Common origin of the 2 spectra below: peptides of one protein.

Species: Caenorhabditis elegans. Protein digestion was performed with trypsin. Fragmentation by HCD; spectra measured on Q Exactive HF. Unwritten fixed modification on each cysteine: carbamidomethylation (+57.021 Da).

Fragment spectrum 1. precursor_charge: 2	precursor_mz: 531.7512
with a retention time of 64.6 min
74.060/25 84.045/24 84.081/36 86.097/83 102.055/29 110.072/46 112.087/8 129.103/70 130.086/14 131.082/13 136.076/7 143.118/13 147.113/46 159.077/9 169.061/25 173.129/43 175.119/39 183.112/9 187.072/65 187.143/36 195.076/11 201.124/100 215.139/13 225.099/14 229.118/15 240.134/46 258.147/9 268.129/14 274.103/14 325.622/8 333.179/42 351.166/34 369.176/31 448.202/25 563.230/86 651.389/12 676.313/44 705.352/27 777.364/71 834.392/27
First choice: EGVTIDDGEK
Certainty: almost certain
Fragment ions:
74.06 → T immonium
84.05 → E-H2O immonium
84.08 → K-NH3 immonium
86.10 → L/I immonium
102.06 → a1
129.10 → y1-H2O
130.09 → y1-NH3
147.11 → y1
159.08 → a2
169.06 → b2-H2O
173.13 → internal VT-CO
183.11 → internal VT-H2O
187.07 → b2
187.14 → internal TI-CO
201.12 → internal VT
215.14 → internal TI
229.12 → internal ID
258.15 → a3
268.13 → b3-H2O
333.18 → y3
369.18 → b4-H2O
448.20 → y4
563.23 → y5
676.31 → y6
777.36 → y7

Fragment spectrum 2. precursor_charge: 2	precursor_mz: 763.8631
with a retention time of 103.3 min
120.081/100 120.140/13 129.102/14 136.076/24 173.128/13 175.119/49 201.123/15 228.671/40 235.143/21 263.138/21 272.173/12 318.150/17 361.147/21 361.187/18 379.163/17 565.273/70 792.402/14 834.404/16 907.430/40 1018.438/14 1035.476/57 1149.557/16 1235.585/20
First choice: SGFSLQDQVGFADR
Certainty: almost certain
Fragment ions:
120.08 → F immonium
173.13 → internal SL-CO
175.12 → y1
201.12 → internal SL
361.15 → b4-H2O
361.19 → y3
379.16 → b4
565.27 → y5
792.40 → y7
907.43 → y8
1035.48 → y9
1235.59 → y11

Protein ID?
Endoplasmin homolog (enpl-1, Q22235).

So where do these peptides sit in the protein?
EGVTIDDGEK (571-580), SGFSLQDQVGFADR (702-715).

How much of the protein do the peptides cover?
24 of 760 residues (3%).